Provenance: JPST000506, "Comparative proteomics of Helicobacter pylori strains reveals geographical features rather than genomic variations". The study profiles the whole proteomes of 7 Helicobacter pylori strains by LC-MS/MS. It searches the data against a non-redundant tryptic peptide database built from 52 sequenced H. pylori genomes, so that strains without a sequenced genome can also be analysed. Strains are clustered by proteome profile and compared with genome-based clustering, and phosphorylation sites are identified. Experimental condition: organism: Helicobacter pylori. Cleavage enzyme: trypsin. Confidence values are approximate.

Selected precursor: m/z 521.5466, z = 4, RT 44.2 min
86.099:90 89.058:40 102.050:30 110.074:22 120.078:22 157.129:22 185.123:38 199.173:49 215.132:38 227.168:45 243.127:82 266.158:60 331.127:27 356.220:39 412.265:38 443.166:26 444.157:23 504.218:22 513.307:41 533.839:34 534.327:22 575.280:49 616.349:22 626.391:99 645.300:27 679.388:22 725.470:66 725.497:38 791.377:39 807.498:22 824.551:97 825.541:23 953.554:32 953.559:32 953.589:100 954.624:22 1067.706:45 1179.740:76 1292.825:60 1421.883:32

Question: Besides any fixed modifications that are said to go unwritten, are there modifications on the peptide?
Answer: No, none to report.

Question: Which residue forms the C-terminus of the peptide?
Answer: Lysine, symbol K.

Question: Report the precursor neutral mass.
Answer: 2082.157 Da [(m/z − 1.00728) × 4].

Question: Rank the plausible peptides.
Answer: ALENFSELLIEVVLTHKK
Est. probability: 99%

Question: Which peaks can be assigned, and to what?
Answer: 412.265 y3 | 513.307 y4 | 626.391 y5 | 725.470 y6 | 824.551 y7 | 953.589 y8 | 533.839 y9++ | 356.220 y9+++ | 1179.740 y10 | 1292.825 y11 | 1421.883 y12 | 185.123 b2 | 575.280 b5 | 791.377 b7 | 807.498 y7-NH3 | 645.300 b6-NH3 | 157.129 a2 | 266.158 internal HK | 86.099 imm. L/I | 110.074 imm. H | 825.541 y7 isotope

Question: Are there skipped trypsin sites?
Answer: 1; cleavage was missed after K17.

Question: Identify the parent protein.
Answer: Formyltetrahydrofolate deformylase (purU, A0AB36S1E5, Helicobacter pylori), residues 77 to 94.

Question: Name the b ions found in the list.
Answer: b2, b5 and b7.